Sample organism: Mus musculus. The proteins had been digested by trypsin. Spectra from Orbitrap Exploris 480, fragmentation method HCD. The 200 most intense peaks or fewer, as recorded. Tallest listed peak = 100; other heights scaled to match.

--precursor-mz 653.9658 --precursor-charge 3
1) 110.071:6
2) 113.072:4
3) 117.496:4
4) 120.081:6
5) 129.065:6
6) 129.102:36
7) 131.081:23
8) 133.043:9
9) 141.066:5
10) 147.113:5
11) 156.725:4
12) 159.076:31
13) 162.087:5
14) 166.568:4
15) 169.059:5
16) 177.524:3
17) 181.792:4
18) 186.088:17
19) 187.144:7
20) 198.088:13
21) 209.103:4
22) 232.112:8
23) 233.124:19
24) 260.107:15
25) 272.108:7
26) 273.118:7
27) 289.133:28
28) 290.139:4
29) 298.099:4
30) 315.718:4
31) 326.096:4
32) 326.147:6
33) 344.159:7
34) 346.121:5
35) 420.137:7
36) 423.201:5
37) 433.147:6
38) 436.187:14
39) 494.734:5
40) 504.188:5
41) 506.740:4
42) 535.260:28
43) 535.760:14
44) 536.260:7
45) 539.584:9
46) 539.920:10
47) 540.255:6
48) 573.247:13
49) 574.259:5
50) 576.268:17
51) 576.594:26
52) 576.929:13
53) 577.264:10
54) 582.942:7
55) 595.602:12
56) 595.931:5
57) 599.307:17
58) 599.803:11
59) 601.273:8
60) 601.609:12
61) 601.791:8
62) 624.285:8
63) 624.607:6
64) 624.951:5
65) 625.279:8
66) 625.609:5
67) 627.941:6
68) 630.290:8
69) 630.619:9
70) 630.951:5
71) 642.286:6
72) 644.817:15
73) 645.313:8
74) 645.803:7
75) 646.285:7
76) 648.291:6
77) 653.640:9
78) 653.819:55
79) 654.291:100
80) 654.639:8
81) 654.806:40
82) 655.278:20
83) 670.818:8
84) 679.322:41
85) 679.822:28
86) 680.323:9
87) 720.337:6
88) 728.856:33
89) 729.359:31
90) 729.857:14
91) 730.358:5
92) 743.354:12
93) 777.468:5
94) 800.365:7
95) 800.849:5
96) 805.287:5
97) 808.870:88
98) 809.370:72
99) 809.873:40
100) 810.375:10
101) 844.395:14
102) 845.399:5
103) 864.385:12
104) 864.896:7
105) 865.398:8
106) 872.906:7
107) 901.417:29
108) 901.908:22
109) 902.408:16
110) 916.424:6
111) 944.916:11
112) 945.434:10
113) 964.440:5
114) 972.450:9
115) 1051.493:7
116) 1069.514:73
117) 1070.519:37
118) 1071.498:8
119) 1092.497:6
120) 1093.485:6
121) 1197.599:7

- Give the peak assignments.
  147.113 is y1 +K, 436.187 is y3 +C(+57.02)E, 573.247 is y4 +H, 743.354 is y6 +GL, 844.395 is y7 +T, 972.450 is y9 +GA, 1069.514 is y10 +P, 535.260 is y10++, 1197.599 is y11 +K, 599.307 is y11++, 679.322 is y12++ +C(+57.02), 728.856 is y13++ +V, 808.870 is y14++ +C(+57.02), 872.906 is y15++ +Q, 901.417 is y16++ +G, 944.916 is y17++ +S, 630.290 is y17+++, 159.076 is b2 +AS, 344.159 is b4 +GQ, 504.188 is b5 +C(+57.02), 129.102 is y1-H2O, 1051.493 is y10-H2O, 670.818 is y12-NH3++, 720.337 is y13-NH3++, 800.365 is y14-NH3++, 864.385 is y15-NH3++, 141.066 is b2-H2O, 198.088 is b3-H2O, 326.147 is b4-H2O, 131.081 is a2, 648.291 is precursor-NH3+++, 129.065 is internal GA, 186.088 is internal GQ, 232.112 is internal C(+57.02)V-CO, 260.107 is internal C(+57.02)V, 273.118 is internal SGQ, 289.133 is internal C(+57.02)K, 298.099 is internal HC(+57.02), 346.121 is internal GQC(+57.02), 420.137 is internal C(+57.02)VC(+57.02), 110.071 is imm(H), 133.043 is imm(C(cam)), 290.139 is internal C(+57.02)K isotope, 535.760 is y10++ isotope, 536.260 is y10++ 2nd isotope, 630.619 is y17+++ isotope, 630.951 is y17+++ 2nd isotope, 679.822 is y12++ isotope, 680.323 is y12++ 2nd isotope, 729.359 is y13++ isotope, 729.857 is y13++ 2nd isotope, 730.358 is y13++ 3rd isotope, 809.370 is y14++ isotope, 809.873 is y14++ 2nd isotope, 810.375 is y14++ 3rd isotope, 845.399 is y7 isotope, 1070.519 is y10 isotope

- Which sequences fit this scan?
  1. ASGQC(+57.02)VC(+57.02)KPGATGLHC(+57.02)EK [99%]